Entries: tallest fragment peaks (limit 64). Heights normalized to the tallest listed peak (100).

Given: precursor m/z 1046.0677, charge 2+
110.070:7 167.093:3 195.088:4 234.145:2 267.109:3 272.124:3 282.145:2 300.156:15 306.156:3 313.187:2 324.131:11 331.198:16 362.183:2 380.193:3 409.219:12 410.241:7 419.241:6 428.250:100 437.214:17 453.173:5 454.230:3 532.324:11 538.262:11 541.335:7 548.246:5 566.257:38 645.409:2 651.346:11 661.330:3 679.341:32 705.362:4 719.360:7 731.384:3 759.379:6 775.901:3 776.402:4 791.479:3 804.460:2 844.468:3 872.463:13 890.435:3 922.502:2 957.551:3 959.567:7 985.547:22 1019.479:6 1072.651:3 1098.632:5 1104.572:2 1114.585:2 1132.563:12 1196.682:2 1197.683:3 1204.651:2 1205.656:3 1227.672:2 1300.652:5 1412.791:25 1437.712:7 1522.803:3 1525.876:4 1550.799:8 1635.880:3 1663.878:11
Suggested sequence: LEGHELPNELPAHLLPPSK
Match confidence: 99%
PTMs: none
Monoisotopic mass: 2090.1160 Da
Precursor error: +2.3 ppm
Bond coverage: 13 of 18
Species: Homo sapiens
Measured neutral mass: 2090.121 Da
Residues the ladder does not order: L1-G3, P7-N8, P11-A12, S18-K19
Fragment annotation: y2 at 234.15, y3 at 331.20, y4 at 428.25, y5 at 541.34, y7 at 791.48, y9 at 959.57, y10 at 1072.65, y13 at 1412.79, y14 at 1525.88, b3 at 300.16, b4 at 437.21, b5 at 566.26, b6 at 679.34, b8 at 890.44, b9 at 1019.48, b10 at 1132.56, b12 at 1300.65, b13 at 1437.71, b13^2 at 719.36, b14 at 1550.80, b14^2 at 775.90, b15 at 1663.88, y3-H2O at 313.19, y4-H2O at 410.24, b3-H2O at 282.15, b5-H2O at 548.25, b6-H2O at 661.33, b16-NH3^2 at 872.46, a4 at 409.22, a5 at 538.26, a6 at 651.35, a10 at 1104.57, a14 at 1522.80, a15 at 1635.88, int. GH-CO at 167.09, int. GH at 195.09, int. HE at 267.11, int. PAH at 306.16, int. EGH at 324.13, int. HEL-H2O at 362.18, int. HEL at 380.19, int. LPAH at 419.24, int. EGHE at 453.17, int. ELPN at 454.23, int. PAHLL at 532.32, imm. H at 110.07, b14^2+i at 776.40

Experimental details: Derived from Homo sapiens. The sample: clinical group: histologically normal; time: fetal; material: placenta; extract: basic reversed-phase peptide fractionation; method: basic reversed-phase fractionation, LTQ Orbitrap Elite; fraction: 21. The sample was digested using trypsin. The peptide ions were fragmented by HCD.